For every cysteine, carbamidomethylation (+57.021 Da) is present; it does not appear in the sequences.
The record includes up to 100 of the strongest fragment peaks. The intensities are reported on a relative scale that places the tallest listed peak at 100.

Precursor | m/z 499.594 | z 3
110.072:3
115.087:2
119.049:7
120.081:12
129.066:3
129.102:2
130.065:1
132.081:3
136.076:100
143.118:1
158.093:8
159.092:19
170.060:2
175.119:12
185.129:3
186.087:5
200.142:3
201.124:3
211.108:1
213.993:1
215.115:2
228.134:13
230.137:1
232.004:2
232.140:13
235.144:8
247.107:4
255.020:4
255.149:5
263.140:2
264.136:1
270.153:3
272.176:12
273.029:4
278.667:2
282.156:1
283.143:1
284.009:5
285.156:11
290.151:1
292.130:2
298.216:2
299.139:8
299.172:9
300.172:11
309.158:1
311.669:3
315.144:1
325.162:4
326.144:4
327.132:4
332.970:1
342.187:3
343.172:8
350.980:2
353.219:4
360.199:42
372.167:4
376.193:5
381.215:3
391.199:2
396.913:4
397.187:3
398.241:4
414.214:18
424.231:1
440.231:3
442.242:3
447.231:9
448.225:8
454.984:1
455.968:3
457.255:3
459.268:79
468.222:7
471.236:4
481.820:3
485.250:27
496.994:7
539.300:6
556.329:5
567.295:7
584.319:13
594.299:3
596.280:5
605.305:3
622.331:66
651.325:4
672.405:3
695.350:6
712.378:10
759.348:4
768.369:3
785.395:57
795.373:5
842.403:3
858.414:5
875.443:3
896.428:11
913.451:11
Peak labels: 175.119 y1+, 232.140 y2+, 360.199 y3+, 459.268 y4+, 230.137 y4++, 622.331 y5+, 311.669 y5++, 785.395 y6+, 913.451 y7+, 300.172 b2+, 414.214 b3+, 485.250 b4+, 584.319 b5+, 712.378 b6+, 875.443 b7+, 158.093 y1-NH3+, 215.115 y2-NH3+, 342.187 y3-H2O+, 343.172 y3-NH3+, 442.242 y4-NH3+, 605.305 y5-NH3+, 768.369 y6-NH3+, 896.428 y7-NH3+, 397.187 b3-NH3+, 468.222 b4-NH3+, 567.295 b5-NH3+, 695.350 b6-NH3+, 858.414 b7-NH3+, 272.176 a2+, 457.255 a4+, 186.087 internal NA, 228.134 internal LN, 235.144 internal YV-CO, 263.140 internal YV, 264.136 internal QY-CO, 285.156 internal NAV, 292.130 internal QY, 299.139 internal YY-CO, 299.172 internal LNA, 327.132 internal YY, 391.199 internal VQY, 398.241 internal LNAV, 136.076 immonium Y, 159.092 immonium W
Candidates:
1) WLNAVQYYVQGR 99%
Modified residues: none
Formula: C70H101N19O18
Protein: WD repeat-containing protein 35 (WDR35, Q9P2L0)
Residues: 816-827
Protein's organism: Homo sapiens
Precursor neutral mass: 1495.760 Da
Stretches of unproven order: W1-L2

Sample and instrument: The sample derives from Homo sapiens. Digestion of the proteins employed trypsin. Fragmentation: HCD.